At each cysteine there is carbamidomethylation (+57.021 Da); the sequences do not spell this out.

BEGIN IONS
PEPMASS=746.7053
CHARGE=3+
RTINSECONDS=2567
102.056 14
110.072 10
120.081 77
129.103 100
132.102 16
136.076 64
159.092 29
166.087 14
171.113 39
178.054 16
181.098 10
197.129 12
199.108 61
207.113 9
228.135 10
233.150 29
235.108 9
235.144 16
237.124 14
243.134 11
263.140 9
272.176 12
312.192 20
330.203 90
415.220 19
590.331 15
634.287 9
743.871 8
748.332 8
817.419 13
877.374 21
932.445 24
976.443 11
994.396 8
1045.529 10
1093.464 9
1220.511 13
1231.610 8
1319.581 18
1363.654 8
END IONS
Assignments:
immonium E: 102.056
immonium F: 120.081
y1: 132.102
y2: 233.150
y3-H2O: 312.192
y3: 330.203
b6: 634.287
b7: 748.332
b8: 877.374
b9: 976.443
b11: 1220.511
b12: 1319.581
Proposed sequence: KMDSTANEVEDVKVQSFPTI
Reliability: fairly high, 90%
Other possibilities: n/a
Modifications: none; Calculated monoisotopic mass: 2237.0886 Da; Precursor error: +2.5 ppm; Matched intensity: 36%; Cleavages seen: 9 of 19; Measured neutral mass: 2237.094 Da; Order not shown by the fragments: K1-A6, E10-D11, K13-F17

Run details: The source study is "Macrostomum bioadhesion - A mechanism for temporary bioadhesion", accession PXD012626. The origin of the sample is Macrostomum lignano. Conditions of this sample: strain: DV1; material: tail tissue; extract: deglycosylated. Protease used: Lys-N. The peptide ions were fragmented by HCD; the mass spectrometer was Q Exactive.